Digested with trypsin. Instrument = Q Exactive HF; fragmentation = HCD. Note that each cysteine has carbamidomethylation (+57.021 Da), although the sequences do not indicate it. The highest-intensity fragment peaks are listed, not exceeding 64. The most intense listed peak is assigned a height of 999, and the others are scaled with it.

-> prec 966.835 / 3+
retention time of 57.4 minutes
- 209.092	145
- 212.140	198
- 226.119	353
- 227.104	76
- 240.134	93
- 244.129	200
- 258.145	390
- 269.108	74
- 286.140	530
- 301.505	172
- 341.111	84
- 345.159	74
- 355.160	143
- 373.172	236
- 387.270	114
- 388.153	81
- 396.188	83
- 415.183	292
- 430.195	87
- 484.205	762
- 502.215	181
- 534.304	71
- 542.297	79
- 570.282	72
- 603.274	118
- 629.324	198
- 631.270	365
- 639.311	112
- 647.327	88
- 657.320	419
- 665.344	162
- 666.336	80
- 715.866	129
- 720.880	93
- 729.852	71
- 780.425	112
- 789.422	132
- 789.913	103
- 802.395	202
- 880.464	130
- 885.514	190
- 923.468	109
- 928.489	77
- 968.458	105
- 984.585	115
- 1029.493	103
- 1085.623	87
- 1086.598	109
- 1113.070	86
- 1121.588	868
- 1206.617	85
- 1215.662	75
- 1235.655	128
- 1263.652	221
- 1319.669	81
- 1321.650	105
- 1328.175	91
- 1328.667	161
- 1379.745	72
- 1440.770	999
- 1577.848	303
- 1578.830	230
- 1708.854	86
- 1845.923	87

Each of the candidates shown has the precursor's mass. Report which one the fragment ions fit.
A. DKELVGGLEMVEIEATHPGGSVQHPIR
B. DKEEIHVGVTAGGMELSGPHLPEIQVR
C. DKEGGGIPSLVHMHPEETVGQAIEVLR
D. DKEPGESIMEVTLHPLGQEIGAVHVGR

Option C, DKEGGGIPSLVHMHPEETVGQAIEVLR.

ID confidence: 99%
Peak labels: y_3 = 387.27, y_8 = 885.51, y_9 = 984.59, y_10 = 1085.62, y_13 = 1440.77, y_13 2+ = 720.88, y_14 = 1577.85, y_14 2+ = 789.42, y_15 = 1708.85, y_16 = 1845.92, y_16 2+ = 923.47, y_20 2+ = 1121.59, y_22 2+ = 1206.62, y_24 2+ = 1263.65, y_25 2+ = 1328.18, y_26 3+ = 928.49, b_2 = 244.13, b_3 = 373.17, b_4 = 430.20, b_7 = 657.32, b_13 = 1321.65, b_14 2+ = 729.85, y_10-H2O 2+ = 534.30, y_14-H2O 2+ = 780.43, y_20-NH3 2+ = 1113.07, y_25-NH3 2+ = 1319.67, b_2-H2O = 226.12, b_2-NH3 = 227.10, b_3-H2O = 355.16, b_7-H2O = 639.31, a_7 = 629.32, internal KE-H2O = 240.13, internal KE = 258.15, internal HM = 269.11, internal PSLVHM = 665.34, y_25 2+ M+1 = 1328.67